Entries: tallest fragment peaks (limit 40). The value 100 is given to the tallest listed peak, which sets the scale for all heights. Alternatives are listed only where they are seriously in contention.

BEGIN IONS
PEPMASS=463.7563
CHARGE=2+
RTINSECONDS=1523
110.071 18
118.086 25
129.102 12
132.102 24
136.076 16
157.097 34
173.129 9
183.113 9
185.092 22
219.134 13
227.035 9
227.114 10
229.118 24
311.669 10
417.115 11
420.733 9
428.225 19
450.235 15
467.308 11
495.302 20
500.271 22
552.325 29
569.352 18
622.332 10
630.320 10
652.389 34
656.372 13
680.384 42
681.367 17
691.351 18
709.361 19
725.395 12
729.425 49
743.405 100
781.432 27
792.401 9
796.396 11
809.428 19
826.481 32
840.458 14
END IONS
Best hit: RPLGAGQEV, probability 99%
Modified residues: none; Monoisotopic mass: 925.4981 Da; Precursor mass error: -0.1 ppm; Bonds covered: 4 of 8; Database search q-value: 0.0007; Organism: Homo sapiens; Measured neutral mass: 925.498 Da; Stretches of unproven order: R1-A5
Explained peaks: {"y1": 118.086, "y2-H2O": 229.118, "a5": 467.308, "b5": 495.302, "b6": 552.325, "a7": 652.389, "b7": 680.384, "a8": 781.432, "b8-NH3": 792.401, "b8": 809.428}

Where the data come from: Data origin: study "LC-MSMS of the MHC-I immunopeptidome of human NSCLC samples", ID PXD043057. The material is from Homo sapiens. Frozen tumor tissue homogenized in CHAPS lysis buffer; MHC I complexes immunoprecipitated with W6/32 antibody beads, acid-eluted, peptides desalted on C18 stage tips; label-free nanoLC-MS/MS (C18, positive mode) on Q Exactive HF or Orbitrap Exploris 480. Conditions of this sample: material: lung tumor tissue; clinical group: non-small cell lung carcinoma; extract: MHC class I immunoprecipitation (W6/32), eluted peptides. Data were acquired on peptides that had not been treated with a protease.